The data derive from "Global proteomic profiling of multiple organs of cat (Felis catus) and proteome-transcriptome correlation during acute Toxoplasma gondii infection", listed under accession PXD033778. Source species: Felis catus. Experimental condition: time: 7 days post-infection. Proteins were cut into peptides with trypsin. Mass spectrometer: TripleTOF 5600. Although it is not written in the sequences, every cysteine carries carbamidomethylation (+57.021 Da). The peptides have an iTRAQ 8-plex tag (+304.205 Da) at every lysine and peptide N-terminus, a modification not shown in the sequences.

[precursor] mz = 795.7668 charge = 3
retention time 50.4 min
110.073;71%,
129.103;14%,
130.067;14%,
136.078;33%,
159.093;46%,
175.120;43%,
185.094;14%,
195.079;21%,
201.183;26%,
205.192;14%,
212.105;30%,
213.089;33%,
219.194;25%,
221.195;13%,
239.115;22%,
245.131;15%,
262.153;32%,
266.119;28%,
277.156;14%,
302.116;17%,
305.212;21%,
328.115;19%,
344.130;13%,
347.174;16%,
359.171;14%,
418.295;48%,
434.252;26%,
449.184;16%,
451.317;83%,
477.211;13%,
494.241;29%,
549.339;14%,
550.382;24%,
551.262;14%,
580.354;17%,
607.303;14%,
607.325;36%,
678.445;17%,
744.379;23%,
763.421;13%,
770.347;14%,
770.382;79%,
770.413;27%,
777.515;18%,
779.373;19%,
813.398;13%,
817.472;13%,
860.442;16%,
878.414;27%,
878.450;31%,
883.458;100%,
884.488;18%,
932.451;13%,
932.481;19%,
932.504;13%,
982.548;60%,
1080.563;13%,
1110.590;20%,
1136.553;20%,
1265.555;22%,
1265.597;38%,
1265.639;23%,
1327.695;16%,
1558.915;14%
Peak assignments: 136.08 imm. Y, 305.21 tag ion, 434.25 b1, 451.32 y1, 550.38 y2, 678.45 y3, 744.38 b3, 777.52 y4, 813.40 b4-H2O, 932.48 b5, 1136.55 b7, 1265.60 b8
Peptide: EYFSTFGEVLMVQVK (99%)
Modified residues: only the fixed ones | Calculated mass: 2384.2911 Da | Precursor error: -5.3 ppm | Intensity explained: 20% | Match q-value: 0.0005 | Protein match: TAR DNA-binding protein 43 (TARDBP, A0ABI8AKF2) | Protein positions: 122-136